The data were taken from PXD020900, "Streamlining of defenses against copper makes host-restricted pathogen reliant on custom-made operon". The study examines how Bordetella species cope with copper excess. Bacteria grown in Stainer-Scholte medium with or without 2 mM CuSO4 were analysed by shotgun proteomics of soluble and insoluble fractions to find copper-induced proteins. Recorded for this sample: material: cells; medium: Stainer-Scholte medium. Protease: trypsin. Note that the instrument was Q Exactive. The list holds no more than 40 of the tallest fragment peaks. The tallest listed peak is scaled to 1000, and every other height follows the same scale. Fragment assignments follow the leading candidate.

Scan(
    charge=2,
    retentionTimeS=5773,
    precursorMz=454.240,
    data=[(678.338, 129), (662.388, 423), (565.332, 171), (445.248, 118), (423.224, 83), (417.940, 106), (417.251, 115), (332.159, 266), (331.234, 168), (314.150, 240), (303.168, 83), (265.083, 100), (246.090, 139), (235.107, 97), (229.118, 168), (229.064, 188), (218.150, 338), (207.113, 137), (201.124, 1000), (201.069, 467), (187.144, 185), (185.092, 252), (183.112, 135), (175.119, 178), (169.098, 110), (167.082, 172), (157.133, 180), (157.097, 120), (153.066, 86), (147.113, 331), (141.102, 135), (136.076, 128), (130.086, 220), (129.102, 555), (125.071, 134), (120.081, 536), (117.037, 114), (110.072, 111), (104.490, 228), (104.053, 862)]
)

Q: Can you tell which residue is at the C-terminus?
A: Residue: lysine (K).

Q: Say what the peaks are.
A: 147.11 is y1, 218.15 is y2, 331.23 is y3, 565.33 is y5, 662.39 is y6, 246.09 is b2, 129.10 is y1-H2O, 130.09 is y1-NH3, 201.12 is y2-NH3, 229.06 is b2-NH3, 157.10 is internal PS-CO, 167.08 is internal PS-H2O, 185.09 is internal PS, 207.11 is internal SF-CO, 235.11 is internal SF, 314.15 is internal PSF-H2O, 332.16 is internal PSF, 445.25 is internal PSFL, 104.05 is immonium M, 120.08 is immonium F

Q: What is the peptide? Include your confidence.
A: MNPSFLAK (0.99)

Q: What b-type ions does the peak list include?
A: b2.